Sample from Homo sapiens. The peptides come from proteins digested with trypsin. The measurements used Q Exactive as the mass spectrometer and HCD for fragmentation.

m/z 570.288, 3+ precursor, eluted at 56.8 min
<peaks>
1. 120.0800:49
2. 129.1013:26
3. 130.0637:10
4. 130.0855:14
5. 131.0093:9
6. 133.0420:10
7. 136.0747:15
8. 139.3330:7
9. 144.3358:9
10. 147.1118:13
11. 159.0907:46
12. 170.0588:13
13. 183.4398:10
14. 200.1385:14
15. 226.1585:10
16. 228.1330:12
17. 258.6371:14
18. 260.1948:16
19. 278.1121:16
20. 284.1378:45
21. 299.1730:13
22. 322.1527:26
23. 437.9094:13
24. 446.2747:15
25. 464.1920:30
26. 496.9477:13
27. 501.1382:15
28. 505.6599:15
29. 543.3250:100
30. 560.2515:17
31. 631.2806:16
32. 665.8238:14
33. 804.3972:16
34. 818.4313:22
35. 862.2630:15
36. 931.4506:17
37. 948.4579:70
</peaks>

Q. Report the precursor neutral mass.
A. Multiplying (m/z − 1.00728) by 3 gives a neutral mass of 1707.842 Da.

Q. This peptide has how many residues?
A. It has 14 residues.

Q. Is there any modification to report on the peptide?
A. Yes, this peptide has carbamidomethylation on C10.

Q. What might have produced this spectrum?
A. WYNLAIGSTC[+57.0215]PWLK
Match confidence: 0.99

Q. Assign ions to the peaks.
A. [(129.1013, "y1-H2O+"), (130.0855, "y1-NH3+"), (133.0420, "immonium C(cam)"), (136.0747, "immonium Y"), (147.1118, "y1+"), (159.0907, "immonium W"), (200.1385, "int NL-CO"), (228.1330, "int NL"), (260.1948, "y2+"), (278.1121, "int YN"), (284.1378, "int PW"), (322.1527, "a2+"), (446.2747, "y3+"), (464.1920, "b3+"), (543.3250, "y4+"), (560.2515, "b4-NH3+"), (631.2806, "b5-NH3+"), (804.3972, "y6+"), (948.4579, "y8+")]